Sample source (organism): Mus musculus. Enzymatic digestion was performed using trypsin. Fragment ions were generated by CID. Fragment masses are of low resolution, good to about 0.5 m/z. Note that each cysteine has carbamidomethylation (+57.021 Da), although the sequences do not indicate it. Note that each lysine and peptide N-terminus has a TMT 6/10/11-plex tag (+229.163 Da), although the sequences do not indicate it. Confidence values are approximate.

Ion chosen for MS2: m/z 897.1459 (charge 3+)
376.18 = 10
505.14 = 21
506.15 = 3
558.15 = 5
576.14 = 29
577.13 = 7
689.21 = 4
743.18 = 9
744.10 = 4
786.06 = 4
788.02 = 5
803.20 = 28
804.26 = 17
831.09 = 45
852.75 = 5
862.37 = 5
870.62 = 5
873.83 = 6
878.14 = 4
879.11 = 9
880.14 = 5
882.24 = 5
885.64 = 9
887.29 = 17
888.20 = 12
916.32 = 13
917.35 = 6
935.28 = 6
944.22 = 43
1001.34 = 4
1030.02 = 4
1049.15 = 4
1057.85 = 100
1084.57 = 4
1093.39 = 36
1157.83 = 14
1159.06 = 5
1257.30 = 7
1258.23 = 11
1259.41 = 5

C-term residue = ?
Residue: lysine (K).

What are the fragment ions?
- 376.18: y1
- 505.14: y2
- 506.15: y2 13C
- 558.15: y3-H2O
- 576.14: y3
- 577.13: y3 13C
- 689.21: y4
- 743.18: b6
- 744.10: b6 13C
- 803.20: y5
- 804.26: y5 13C
- 831.09: b14^2
- 878.14: b15-H2O^2
- 887.29: b15^2
- 916.32: y6
- 917.35: y6 13C
- 944.22: b16^2
- 1057.85: b18^2
- 1093.39: b19^2
- 1157.83: b20^2

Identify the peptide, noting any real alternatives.
AAQSGVSQEAVCNEIINIAEK
Est. probability: 0.99
Other contenders: none close

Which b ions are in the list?
b6, b14, b15, b16, b18, b19 and b20.

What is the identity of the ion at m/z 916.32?
mz=916.32; ion=y6; description=the last 6 residues (INIAEK), charge 1+

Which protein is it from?
Sorbin and SH3 domain containing 1 (Sorbs1, A0A668KL65), residues 875 to 895.